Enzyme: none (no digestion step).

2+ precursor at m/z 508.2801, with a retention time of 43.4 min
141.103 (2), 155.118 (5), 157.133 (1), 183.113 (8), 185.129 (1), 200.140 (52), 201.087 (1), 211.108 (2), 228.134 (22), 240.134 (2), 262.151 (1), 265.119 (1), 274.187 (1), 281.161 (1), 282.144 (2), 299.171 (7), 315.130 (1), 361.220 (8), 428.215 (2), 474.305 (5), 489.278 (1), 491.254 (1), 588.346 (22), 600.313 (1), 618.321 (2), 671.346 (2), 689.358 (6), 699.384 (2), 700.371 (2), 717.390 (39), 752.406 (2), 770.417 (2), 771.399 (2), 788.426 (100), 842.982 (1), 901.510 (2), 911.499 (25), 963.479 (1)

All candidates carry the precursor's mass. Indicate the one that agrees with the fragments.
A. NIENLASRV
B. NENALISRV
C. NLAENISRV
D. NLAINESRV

(C)

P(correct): 99%
Interpreted peaks: {"y7": 788.426, "a2": 200.140, "y6": 717.390, "b2": 228.134, "y5": 588.346, "y3": 361.220, "b3": 299.171, "y4": 474.305, "b3-NH3": 282.144, "y6-H2O": 699.384, "y7-NH3": 771.399, "b2-NH3": 211.108, "y8": 901.510, "y7-H2O": 770.417, "b4": 428.215, "y2": 274.187, "LA internal": 185.129, "AEN internal": 315.130, "b3-H2O": 281.161, "LA-CO internal": 157.133, "AE internal": 201.087}